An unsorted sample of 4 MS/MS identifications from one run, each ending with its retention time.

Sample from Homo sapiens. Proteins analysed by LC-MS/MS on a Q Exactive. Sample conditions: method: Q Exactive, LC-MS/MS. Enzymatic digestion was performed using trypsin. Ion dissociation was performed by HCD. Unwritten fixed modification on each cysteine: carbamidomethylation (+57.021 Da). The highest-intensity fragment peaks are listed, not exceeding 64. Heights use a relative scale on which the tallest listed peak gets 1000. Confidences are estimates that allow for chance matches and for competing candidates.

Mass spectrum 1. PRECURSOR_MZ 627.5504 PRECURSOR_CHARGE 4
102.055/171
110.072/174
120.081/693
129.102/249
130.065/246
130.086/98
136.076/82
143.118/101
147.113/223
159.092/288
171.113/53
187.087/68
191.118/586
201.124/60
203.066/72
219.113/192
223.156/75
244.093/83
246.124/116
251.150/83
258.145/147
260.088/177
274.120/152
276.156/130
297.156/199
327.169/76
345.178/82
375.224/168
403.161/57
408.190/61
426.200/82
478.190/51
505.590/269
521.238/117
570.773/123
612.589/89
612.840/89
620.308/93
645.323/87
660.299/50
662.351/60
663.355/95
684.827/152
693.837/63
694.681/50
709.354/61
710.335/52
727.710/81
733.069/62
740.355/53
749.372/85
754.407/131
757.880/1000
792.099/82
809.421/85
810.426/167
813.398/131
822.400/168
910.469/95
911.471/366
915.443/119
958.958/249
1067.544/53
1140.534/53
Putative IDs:
  AFSDGISWEPQCNTRFHVVEK (prob. 0.99)
Ion assignments:
mz,ion
147.11,y1 +K
276.16,y2 +E
375.22,y3 +V
645.32,y10++
709.35,y11++ +Q
757.88,y12++ +P
505.59,y12+++
822.40,y13++ +E
915.44,y14++ +W
958.96,y15++ +S
219.11,b2 +AF
478.19,b5 +SDG
129.10,y1-H2O
130.09,y1-NH3
258.15,y2-H2O
749.37,y12-NH3++
813.40,y13-H2O++
403.16,b4-H2O
660.30,b7-H2O
191.12,a2
143.12,internal GI-CO
171.11,internal GI
201.12,internal IS
203.07,internal SD
246.12,internal SW-CO
260.09,internal SDG
274.12,internal SW
102.06,imm E
110.07,imm H
120.08,imm F
159.09,imm W
Retention time: 130.1 min

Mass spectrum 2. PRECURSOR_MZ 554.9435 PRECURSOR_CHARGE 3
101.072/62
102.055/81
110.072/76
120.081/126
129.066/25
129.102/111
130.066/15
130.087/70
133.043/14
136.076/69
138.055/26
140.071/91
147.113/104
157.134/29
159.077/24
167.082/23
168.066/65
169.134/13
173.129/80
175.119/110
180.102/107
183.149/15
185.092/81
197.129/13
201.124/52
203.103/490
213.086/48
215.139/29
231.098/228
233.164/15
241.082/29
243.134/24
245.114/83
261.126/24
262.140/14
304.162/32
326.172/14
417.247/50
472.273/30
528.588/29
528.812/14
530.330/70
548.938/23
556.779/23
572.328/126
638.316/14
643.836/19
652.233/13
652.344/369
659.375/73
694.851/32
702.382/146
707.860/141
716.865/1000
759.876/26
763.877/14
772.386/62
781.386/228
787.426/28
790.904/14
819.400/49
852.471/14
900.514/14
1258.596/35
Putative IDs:
  TEECSRLQELLER (prob. 0.99)
Ion assignments:
mz,ion
175.12,y1 +R
304.16,y2 +E
417.25,y3 +L
530.33,y4 +L
659.38,y5 +E
787.43,y6 +Q
900.51,y7 +L
528.81,y8++ +R
572.33,y9++ +S
652.34,y10++ +C
716.87,y11++ +E
781.39,y12++ +E
231.10,b2 +TE
643.84,y10-NH3++
707.86,y11-H2O++
772.39,y12-H2O++
213.09,b2-H2O
203.10,a2
548.94,parent-H2O+++
215.14,internal EL-CO
243.13,internal EL
101.07,imm Q
102.06,imm E
133.04,imm C(cam)
Retention time: 117.4 min

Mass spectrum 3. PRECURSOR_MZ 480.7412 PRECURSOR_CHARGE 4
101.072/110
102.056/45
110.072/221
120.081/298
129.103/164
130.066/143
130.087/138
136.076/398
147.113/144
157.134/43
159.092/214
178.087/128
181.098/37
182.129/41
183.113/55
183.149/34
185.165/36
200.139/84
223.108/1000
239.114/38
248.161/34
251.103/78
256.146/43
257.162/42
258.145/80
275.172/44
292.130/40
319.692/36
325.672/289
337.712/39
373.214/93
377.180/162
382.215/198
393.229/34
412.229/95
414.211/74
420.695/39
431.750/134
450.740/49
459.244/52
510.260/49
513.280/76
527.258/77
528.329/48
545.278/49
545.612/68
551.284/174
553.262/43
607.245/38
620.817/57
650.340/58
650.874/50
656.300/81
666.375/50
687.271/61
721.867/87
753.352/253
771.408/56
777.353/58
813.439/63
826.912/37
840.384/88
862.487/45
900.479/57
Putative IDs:
  SYQVIRWFSPEDHQK (prob. 0.99)
Ion assignments:
mz,ion
147.11,y1 +K
275.17,y2 +Q
412.23,y3 +H
527.26,y4 +D
656.30,y5 +E
753.35,y6 +P
377.18,y6++
840.38,y7 +S
420.70,y7++
721.87,y11++
251.10,b2 +SY
129.10,y1-H2O
130.09,y1-NH3
257.16,y2-H2O
258.15,y2-NH3
826.91,y13-NH3++
223.11,a2
292.13,internal YQ
607.25,internal PEDHQ
101.07,imm Q
102.06,imm E
110.07,imm H
120.08,imm F
136.08,imm Y
159.09,imm W
Retention time: 122.5 min

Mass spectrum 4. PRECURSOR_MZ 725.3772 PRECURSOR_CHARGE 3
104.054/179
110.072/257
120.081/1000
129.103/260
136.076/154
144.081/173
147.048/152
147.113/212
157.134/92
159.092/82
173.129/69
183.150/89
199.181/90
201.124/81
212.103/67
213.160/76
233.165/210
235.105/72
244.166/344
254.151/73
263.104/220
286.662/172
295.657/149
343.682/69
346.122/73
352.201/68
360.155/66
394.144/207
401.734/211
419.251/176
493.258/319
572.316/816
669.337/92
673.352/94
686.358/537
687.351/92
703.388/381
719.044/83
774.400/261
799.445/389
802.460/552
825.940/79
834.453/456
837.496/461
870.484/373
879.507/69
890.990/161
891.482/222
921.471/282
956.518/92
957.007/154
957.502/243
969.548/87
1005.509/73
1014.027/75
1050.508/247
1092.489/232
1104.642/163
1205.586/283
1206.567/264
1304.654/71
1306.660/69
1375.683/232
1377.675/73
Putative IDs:
  FDMIWDRGALVAINPGDRK (prob. 0.99)
Ion assignments:
mz,ion
147.11,y1 +K
572.32,y5
286.66,y5++
686.36,y6 +N
343.68,y6++
799.45,y7 +I
870.48,y8 +A
969.55,y9 +V
834.45,y15++
890.99,y16++ +I
956.52,y17++ +M
1014.03,y18++ +D
263.10,b2 +FD
394.14,b3 +M
1092.49,b9
1205.59,b10 +L
1304.65,b11 +V
1375.68,b12 +A
129.10,y1-H2O
669.34,y6-NH3
825.94,y15-NH3++
1005.51,b18-H2O++
235.11,a2
212.10,internal NP
213.16,internal LV
104.05,imm M
120.08,imm F
159.09,imm W
Retention time: 165.7 min